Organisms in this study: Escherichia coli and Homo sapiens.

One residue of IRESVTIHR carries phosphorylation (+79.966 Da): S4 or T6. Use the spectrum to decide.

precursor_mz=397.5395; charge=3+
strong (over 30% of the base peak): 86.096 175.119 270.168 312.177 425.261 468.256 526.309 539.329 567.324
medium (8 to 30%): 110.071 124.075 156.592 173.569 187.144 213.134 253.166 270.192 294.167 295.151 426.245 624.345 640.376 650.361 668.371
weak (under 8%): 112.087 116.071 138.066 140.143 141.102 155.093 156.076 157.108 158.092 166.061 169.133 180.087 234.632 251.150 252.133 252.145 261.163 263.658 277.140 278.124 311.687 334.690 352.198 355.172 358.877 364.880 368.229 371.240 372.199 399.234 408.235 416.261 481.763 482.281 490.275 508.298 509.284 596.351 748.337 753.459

S4 bears the modification, and the peptide is IRES(+79.97)VTIHR. A fit to y4++ at 263.658 and y4 at 526.309 is obtained with S4 and not with T6.

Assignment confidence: very high
Fragment annotation: L/I immonium 86.096 | H immonium 110.071 | R-NH3 immonium 112.087 | y2++ 156.592 | y1-H2O 157.108 | y1-NH3 158.092 | y1 175.119 | y3++ 213.134 | b4-H3PO4++ 234.632 | int(IH) 251.150 | b2-NH3 253.166 | y4++ 263.658 | b2 270.192 | y2-H2O 294.167 | y2-NH3 295.151 | y2 312.177 | b6-H3PO4++ 334.690 | int(TIH) 352.198 | precursor-H3PO4+++ 364.880 | a3 371.240 | b3 399.234 | y3-NH3 408.235 | y3 425.261 | b4-H3PO4 468.256 | y8-H3PO4++ 490.275 | y4-H2O 508.298 | y4-NH3 509.284 | y4 526.309 | b5-H3PO4 567.324 | b6-H3PO4 668.371 | b6-H2O 748.337